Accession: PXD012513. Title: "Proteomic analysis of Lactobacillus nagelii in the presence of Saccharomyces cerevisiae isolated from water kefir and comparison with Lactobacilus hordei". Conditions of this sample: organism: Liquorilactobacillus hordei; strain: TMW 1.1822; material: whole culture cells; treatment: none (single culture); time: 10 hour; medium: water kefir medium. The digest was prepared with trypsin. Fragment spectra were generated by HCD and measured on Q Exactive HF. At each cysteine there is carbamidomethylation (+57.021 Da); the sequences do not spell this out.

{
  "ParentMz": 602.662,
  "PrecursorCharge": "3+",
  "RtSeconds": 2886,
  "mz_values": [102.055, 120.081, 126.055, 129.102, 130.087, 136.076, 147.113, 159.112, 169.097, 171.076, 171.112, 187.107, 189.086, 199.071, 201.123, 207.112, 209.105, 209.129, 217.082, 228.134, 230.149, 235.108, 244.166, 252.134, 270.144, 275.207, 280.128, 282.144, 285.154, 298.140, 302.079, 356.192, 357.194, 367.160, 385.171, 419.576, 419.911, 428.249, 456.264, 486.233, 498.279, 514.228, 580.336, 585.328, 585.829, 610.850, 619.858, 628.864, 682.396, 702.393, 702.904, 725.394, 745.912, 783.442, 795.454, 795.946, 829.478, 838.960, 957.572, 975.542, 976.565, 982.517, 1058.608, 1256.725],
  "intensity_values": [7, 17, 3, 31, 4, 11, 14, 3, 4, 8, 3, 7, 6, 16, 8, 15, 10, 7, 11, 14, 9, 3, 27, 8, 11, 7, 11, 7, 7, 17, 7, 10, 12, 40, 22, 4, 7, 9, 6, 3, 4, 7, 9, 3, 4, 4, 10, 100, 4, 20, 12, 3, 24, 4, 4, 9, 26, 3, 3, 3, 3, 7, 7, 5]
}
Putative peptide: ESVSFPTTKPNETLKK
Certainty: 99%
Modifications: none; Calculated mass: 1804.9571 Da; Explained intensity: 58%; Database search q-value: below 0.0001; Protein match: Fructokinase (BSQ49_00760, A0A3S6QMN7); Residues: 26-41; Taxon: Liquorilactobacillus hordei; Neutral mass: 1804.964 Da; Residues the ladder does not order: P10-L14
Peak labels: 102.055 a1, 120.081 imm. F, 129.102 y1-18, 130.087 y1-17, 147.113 y1, 159.112 int. SV-28, 169.097 int. SV-18, 187.107 int. SV, 189.086 a2, 199.071 b2-18, 207.112 int. SF-28, 217.082 b2, 230.149 int. TK, 235.108 int. SF, 275.207 y2, 298.140 b3-18, 385.171 b4-18, 428.249 int. PTTK, 580.336 y10^2, 619.858 y11-18^2, 628.864 y11^2, 702.393 y12^2, 745.912 y13^2, 795.454 y14^2, 829.478 y7, 838.960 y15^2, 957.572 y8, 1256.725 y11